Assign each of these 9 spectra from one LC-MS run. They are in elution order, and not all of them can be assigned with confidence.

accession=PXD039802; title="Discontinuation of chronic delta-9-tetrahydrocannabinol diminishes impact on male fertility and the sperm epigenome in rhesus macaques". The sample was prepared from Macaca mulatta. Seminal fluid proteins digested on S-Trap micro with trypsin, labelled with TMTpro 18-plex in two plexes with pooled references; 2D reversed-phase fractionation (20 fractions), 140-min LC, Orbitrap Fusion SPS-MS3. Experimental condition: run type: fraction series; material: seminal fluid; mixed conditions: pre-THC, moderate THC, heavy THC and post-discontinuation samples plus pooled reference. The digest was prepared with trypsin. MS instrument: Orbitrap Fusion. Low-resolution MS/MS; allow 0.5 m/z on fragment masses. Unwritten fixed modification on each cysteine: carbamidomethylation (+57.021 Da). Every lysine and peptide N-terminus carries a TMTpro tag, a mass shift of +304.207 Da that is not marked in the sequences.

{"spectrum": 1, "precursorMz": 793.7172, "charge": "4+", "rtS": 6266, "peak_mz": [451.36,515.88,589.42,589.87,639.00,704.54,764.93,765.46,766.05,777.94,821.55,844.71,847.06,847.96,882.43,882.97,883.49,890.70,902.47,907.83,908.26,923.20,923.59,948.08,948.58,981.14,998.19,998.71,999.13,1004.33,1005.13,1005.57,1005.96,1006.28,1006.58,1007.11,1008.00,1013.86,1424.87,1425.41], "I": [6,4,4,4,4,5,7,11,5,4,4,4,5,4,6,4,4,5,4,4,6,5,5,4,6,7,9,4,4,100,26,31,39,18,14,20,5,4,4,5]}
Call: VVSTNYKEYAMVFFKK with an M+1 precursor
Assignment confidence: 90%
Identified fragments: y1 451.36, y3²⁺ 515.88, y4²⁺ 589.42, y5²⁺ 639.00, y6²⁺ 704.54, b8²⁺ 765.46, b9²⁺ 847.06, b10²⁺ 882.43, b11²⁺ 948.08

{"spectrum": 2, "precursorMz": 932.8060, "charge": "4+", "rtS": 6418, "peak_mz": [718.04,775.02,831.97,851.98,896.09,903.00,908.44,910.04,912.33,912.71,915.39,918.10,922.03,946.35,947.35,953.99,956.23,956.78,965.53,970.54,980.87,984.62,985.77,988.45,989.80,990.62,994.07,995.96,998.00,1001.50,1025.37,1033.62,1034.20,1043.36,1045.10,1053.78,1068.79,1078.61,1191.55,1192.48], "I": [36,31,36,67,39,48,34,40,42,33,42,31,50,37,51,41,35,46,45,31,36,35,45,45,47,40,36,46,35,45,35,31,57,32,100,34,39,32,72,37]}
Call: unidentified

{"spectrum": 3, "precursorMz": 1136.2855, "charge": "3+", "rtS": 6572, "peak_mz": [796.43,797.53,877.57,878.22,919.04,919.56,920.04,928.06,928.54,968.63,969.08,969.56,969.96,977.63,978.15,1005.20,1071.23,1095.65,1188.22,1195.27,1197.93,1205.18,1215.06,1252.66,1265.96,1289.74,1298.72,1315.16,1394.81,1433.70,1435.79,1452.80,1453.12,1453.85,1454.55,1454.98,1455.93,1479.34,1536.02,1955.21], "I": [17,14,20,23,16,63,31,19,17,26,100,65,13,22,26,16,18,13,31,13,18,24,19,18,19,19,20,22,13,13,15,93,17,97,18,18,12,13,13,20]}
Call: KAFCSFQ(deam)IYTVPWQGTMTLSK
Assignment confidence: 25%
Competing matches: KAFCSFQIYTVPWQGTMTLSK with an M+1 precursor [5%]; none of these [70%]
The 1 Da shift has two readings: isotope or deamidation.
Identified fragments for the leading candidate: b8²⁺ 796.43, b9²⁺ 878.22, b10-H2O²⁺ 919.56, b10²⁺ 928.54, b11-H2O²⁺ 969.08, b11²⁺ 978.15, y10 1452.80, b11 1955.21

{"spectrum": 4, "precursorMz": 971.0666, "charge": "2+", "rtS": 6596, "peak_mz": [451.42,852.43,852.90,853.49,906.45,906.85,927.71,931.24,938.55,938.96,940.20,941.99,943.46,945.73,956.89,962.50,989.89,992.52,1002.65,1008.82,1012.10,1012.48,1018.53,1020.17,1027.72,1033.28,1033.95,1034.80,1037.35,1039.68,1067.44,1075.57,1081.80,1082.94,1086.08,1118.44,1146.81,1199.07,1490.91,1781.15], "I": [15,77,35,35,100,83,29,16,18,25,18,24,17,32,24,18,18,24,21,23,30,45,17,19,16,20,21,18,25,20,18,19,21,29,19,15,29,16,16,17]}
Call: no reliable match

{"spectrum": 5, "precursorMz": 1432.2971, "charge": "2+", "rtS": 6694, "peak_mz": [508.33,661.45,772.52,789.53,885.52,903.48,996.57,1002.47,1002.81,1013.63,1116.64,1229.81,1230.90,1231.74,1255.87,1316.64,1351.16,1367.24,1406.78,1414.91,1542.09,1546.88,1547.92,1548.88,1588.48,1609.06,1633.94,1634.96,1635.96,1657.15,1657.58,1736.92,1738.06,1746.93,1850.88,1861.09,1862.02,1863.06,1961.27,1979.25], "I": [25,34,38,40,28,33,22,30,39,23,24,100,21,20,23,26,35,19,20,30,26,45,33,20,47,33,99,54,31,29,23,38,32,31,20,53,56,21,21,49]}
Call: TAALQNVNISGSFELQLYTGK with an M+1 precursor
Assignment confidence: 90%
Identified fragments: y2 508.33, b4 661.45, y4 772.52, b5 789.53, y5 or b6-H2O 885.52, b6 903.48, y6-NH3 996.57, b7 1002.81, y6 1013.63, b8 1116.64, b9 1229.81, b9 M+1 1230.90, y8 1255.87, b10 1316.64, y11 1546.88, y11 M+1 1547.92, y12 1633.94, y12 M+1 1634.96, b14 1736.92, b14 M+1 1738.06, y13 1746.93, y14 1861.09, y14 M+1 1862.02

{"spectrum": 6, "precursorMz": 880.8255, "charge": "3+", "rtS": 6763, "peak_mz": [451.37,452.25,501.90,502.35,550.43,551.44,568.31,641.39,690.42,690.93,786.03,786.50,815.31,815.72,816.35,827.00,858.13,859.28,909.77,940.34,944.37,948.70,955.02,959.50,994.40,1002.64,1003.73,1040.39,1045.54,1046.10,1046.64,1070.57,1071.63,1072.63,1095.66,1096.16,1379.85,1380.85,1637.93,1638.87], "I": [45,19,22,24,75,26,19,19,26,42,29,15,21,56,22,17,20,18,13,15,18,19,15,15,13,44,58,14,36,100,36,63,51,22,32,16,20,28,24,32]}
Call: VFDEFQPLVEEPQN(deam)LVK
Assignment confidence: 30%
Competing matches: VFDEFQ(deam)PLVEEPQNLVK [20%]; VFDEFQPLVEEPQ(deam)NLVK [15%]; none of these [35%]
Positional isomers that this scan does not fully resolve.
Identified fragments for the leading candidate: y1 451.37, y6²⁺ 502.35, y2 550.43, b9²⁺ 690.42, y11²⁺ 786.03, y6 1003.73, y15²⁺ 1045.54, b6 1070.57, b6 M+1 1071.63, b16²⁺ 1095.66, b9 1379.85, b11 1637.93

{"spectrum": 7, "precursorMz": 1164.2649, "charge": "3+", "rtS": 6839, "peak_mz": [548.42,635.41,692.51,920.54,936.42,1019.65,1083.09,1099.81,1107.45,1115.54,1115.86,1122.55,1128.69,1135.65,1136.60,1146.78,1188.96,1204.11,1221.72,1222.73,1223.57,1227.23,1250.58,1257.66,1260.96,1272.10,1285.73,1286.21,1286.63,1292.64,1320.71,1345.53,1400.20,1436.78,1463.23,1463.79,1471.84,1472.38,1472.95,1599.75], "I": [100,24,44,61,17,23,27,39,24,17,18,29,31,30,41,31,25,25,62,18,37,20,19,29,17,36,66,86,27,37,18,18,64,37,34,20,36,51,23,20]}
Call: QGNFNAWVAGSYSNDQWLQVDLGSPK with an M+1 precursor
Assignment confidence: 80%
Competing matches: none of these [20%]
Identified fragments: y2 548.42, y3 635.41, y4 692.51, y6 920.54, b6 936.42, y7 1019.65, y17²⁺ 1099.81, b17²⁺ 1115.86, b7 1122.55, b8 1221.72, b8 M+1 1222.73, b19-H2O²⁺ 1227.23, y9 1260.96, b20²⁺ 1285.73, b9 1292.64, b11 1436.78, b24²⁺ 1471.84, b12 1599.75

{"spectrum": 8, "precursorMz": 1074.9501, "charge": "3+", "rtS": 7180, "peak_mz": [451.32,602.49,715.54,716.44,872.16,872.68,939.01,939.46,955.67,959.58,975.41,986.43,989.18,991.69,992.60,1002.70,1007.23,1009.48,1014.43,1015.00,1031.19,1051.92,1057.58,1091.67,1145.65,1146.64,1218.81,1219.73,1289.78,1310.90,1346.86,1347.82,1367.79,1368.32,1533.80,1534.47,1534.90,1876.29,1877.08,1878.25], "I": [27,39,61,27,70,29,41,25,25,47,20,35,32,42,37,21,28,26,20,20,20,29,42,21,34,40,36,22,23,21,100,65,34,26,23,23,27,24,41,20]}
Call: ALLIFEVQQPFLFLLWDQQHK with an M+1 precursor
Assignment confidence: 65%
Competing matches: ALLIFEVQ(deam)QPFLFLLWDQQHK [5%]; ALLIFEVQQPFLFLLWDQ(deam)QHK [5%]; none of these [25%]
Identified fragments for the leading candidate: y1 451.32, b3 602.49, b4 715.54, y12²⁺ 939.01, y5 959.58, b6 991.69, y13²⁺ 1002.70, y6 1145.65, b8 1218.81, b8 M+1 1219.73, y18²⁺ 1310.90, b9 1346.86, b9 M+1 1347.82, y12 1876.29

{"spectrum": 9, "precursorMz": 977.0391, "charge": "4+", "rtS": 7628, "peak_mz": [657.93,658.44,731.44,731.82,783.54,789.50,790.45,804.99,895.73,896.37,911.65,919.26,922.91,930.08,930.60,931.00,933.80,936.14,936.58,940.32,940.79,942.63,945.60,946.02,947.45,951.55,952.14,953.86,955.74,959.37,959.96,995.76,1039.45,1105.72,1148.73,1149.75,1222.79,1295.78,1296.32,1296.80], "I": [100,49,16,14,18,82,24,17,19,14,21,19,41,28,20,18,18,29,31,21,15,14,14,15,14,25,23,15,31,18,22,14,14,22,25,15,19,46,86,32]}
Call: ALASAAPSQNVFFSPVSISVSLAMLSLGAGSSTK with an M+1 precursor
Assignment confidence: 50%
Competing matches: ALASAAPSQN(deam)VFFSPVSISVSLAMLSLGAGSSTK [5%]; none of these [45%]
The 1 Da shift has two readings: isotope or deamidation.
Identified fragments for the leading candidate: b11²⁺ 657.93, y5 783.54, b6 789.50, b6 M+1 790.45, y7 911.65, a8 945.60, y21²⁺ 1148.73, y23²⁺ 1295.78